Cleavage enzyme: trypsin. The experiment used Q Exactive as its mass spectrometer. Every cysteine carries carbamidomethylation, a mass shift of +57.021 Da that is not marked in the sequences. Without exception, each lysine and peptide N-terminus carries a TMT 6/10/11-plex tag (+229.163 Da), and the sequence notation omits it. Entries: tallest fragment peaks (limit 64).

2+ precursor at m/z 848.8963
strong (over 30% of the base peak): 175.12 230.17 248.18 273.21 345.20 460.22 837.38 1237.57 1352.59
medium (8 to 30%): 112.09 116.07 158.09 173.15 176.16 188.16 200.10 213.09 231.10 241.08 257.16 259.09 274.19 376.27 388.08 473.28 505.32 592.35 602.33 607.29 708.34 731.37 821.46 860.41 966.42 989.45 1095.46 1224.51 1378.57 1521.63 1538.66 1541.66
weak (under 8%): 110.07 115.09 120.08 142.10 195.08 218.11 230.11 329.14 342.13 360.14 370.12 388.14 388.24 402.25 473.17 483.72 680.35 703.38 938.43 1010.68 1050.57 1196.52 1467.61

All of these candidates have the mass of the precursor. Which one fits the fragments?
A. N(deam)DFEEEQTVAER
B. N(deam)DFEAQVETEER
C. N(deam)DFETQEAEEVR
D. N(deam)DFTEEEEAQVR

N(deam)DFTEEEEAQVR, labeled D.

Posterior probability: 99%
Identified fragments: 175.12 = y1 +R, 274.19 = y2 +V, 402.25 = y3 +Q, 473.28 = y4 +A, 602.33 = y5 +E, 731.37 = y6 +E, 860.41 = y7 +E, 989.45 = y8 +E, 1237.57 = y10 +FT, 1352.59 = y11 +D, 345.20 = b1 +N(deam), 460.22 = b2 +D, 607.29 = b3 +F, 708.34 = b4 +T, 837.38 = b5 +E, 966.42 = b6 +E, 1095.46 = b7 +E, 1224.51 = b8 +E, 158.09 = y1-NH3, 257.16 = y2-NH3, 680.35 = a4, 938.43 = a6, 1196.52 = a8, 200.10 = internal AQ, 213.09 = internal TE-H2O, 231.10 = internal TE, 241.08 = internal EE-H2O, 259.09 = internal EE, 329.14 = internal EAQ, 342.13 = internal TEE-H2O, 360.14 = internal TEE, 370.12 = internal EEE-H2O, 388.14 = internal EEE, 112.09 = immonium R-NH3, 120.08 = immonium F, 230.17 = whole tag